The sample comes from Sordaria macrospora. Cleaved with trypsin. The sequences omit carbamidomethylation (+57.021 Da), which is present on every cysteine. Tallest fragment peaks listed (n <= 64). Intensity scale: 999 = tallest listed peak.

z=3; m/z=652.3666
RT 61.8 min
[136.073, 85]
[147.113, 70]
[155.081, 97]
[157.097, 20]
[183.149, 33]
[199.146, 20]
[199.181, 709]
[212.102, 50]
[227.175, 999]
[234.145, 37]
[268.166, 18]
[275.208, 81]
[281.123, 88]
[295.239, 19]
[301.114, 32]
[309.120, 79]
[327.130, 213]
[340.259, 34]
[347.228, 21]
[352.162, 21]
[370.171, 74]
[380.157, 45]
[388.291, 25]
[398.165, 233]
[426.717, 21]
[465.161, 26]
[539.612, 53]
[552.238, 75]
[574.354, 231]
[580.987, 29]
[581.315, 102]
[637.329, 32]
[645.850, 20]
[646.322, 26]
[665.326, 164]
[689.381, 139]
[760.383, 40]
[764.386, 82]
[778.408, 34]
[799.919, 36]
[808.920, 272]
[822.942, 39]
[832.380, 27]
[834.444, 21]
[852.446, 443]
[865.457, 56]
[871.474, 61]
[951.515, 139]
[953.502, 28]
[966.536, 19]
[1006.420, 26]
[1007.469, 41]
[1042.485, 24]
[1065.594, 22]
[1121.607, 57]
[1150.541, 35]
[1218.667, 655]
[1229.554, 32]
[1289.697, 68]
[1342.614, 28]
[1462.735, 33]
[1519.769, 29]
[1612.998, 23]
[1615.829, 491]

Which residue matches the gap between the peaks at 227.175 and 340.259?
The gap comes to 113.084. The residue that fits is leucine or isoleucine (L/I), residue mass 113.084.

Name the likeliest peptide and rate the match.
ILLPGGDAPGLVYDGEIKK (confidence 0.99)

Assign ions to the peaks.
[(227.175, "b2"), (199.181, "a2"), (1218.667, "y11"), (1615.829, "y16"), (852.446, "y7"), (398.165, "internal PGGDA"), (574.354, "y5"), (327.130, "internal PGGD"), (689.381, "y6"), (951.515, "y8"), (155.081, "internal PG"), (136.073, "immonium Y"), (275.208, "y2"), (147.113, "y1"), (1289.697, "y12"), (1121.607, "y10"), (212.102, "internal PGG"), (340.259, "b3"), (301.114, "internal GGDA"), (465.161, "internal YDGE"), (388.291, "y3"), (268.166, "internal LPG")]

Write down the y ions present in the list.
y1, y2, y3, y5, y6, y7, y8, y10, y11, y12 and y16.

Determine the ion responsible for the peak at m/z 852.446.
Peak at m/z 852.446, assigned y7: the last 7 residues (YDGEIKK), charge 1+.